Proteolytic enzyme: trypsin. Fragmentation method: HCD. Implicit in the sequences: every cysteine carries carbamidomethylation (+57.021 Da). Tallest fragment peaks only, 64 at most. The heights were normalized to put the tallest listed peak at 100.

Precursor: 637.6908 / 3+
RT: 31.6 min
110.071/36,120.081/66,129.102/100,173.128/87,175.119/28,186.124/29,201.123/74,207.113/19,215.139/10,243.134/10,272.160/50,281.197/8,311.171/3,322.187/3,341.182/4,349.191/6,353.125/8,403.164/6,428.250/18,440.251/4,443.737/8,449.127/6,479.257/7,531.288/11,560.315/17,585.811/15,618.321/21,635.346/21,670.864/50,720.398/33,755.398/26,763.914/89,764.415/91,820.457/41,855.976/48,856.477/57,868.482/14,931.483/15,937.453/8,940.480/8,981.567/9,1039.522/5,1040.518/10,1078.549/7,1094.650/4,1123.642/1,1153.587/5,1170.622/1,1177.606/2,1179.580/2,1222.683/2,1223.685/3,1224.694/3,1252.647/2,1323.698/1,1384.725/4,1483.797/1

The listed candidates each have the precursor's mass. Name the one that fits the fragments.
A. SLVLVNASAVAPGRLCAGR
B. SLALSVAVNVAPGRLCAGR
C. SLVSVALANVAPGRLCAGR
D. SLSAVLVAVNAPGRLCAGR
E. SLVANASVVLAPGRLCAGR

SLALSVAVNVAPGRLCAGR, listed as B. Matched b and y ions stand at 5 for A, 13 for B, 7 for C, 8 for D and 5 for E.

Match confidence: 99%
Labelled peaks: 173.13 a2 | 175.12 y1 | 201.12 b2 | 272.16 b3 | 443.74 y8(2+) | 479.26 y9(2+) | 585.81 y11(2+) | 635.35 y12(2+) | 670.86 y13(2+) | 720.40 y14(2+) | 755.40 y15-17(2+) | 763.91 y15(2+) | 764.42 y15(2+) iso1 | 820.46 y16(2+) | 855.98 y17(2+) | 856.48 y17(2+) iso1 | 940.48 y9-17 | 1153.59 y11-17 | 1170.62 y11 | 1252.65 y12-17 | 1323.70 y13-17